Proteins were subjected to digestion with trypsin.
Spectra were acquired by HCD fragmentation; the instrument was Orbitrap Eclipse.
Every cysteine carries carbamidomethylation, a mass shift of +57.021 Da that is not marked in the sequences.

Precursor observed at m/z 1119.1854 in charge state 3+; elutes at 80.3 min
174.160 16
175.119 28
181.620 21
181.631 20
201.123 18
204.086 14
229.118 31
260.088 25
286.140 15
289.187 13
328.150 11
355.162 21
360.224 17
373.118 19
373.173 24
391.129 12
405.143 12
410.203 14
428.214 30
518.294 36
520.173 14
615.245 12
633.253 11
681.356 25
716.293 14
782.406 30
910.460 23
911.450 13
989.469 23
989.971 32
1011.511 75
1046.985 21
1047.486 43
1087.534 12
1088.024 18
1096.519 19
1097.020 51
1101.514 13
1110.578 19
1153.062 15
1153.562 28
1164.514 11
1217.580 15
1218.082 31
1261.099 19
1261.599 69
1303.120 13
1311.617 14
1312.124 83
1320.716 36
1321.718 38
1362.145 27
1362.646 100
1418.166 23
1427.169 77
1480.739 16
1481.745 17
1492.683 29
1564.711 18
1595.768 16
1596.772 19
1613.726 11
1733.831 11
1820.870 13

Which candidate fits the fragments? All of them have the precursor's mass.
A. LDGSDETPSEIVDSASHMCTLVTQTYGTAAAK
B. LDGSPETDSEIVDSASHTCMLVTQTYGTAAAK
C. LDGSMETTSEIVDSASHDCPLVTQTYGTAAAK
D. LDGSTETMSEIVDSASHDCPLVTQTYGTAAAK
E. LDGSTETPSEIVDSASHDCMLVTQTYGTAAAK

Chosen: C (LDGSMETTSEIVDSASHDCPLVTQTYGTAAAK). Count of matched b and y ions: 11 for A, 11 for B, 24 for C, 21 for D and 11 for E.

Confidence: very strong, 99%
Fragment annotation: a2 201.123 | b2 229.118 | int. DGS 260.088 | b3 286.140 | y3 289.187 | b4-H2O 355.162 | y4 360.224 | int. DCP 373.118 | b4 373.173 | int. DGSM 391.129 | int. GSME 405.143 | y6 518.294 | b6-H2O 615.245 | b6 633.253 | y7 681.356 | b7-H2O 716.293 | y8 782.406 | y9 910.460 | y19++ 989.469 | y19++ 13C 989.971 | y10 1011.511 | y20++ 1046.985 | y20++ 13C 1047.486 | y21++ 1096.519 | y11 1110.578 | y22++ 1153.062 | y22++ 13C 1153.562 | b11 1164.514 | y23++ 1217.580 | y23++ 13C 1218.082 | y24++ 1261.099 | y25++ 1311.617 | y13 1320.716 | y13 13C 1321.718 | y26++ 1362.145 | y14 1480.739 | y14 13C 1481.745 | y15 1595.768 | y15 13C 1596.772